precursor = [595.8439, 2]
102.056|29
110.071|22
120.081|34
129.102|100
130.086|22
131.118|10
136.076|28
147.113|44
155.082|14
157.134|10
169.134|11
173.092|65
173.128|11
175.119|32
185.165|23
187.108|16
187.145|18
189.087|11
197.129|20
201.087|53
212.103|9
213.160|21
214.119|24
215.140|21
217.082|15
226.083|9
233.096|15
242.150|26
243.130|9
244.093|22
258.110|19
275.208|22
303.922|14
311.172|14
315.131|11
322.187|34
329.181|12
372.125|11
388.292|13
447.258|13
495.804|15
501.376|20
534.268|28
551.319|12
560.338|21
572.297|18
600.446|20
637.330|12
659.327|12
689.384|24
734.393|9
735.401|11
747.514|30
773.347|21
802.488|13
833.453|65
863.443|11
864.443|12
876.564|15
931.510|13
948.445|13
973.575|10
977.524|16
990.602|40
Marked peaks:
147.113  y1
275.208  y2
388.292  y3
501.376  y4
600.446  y5
747.514  y6
876.564  y7
990.602  y8
495.804  y8^2
201.087  b2
315.131  b3
129.102  y1-H2O
130.086  y1-NH3
973.575  y8-NH3
551.319  y9-H2O^2
173.092  a2
102.056  immonium E
120.081  immonium F
Proposed peptide: AENEFVLLKK - confident, 99%
Modified residues: none; Elemental formula: C55H91N13O16; Mass error: +2.2 ppm; Intensity explained: 41%; Backbone bonds with an ion: 8 of 9; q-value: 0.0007; Cleavage: one end was not made by the enzyme; Residues whose order the peaks leave open: A1-E2

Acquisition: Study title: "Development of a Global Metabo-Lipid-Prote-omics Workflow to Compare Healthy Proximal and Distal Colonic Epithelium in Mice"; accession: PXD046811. Derived from Mus musculus. The sample: genotype: wild type; health: healthy. The digest was prepared with trypsin. Which instrument and fragmentation? Q Exactive HF-X and HCD.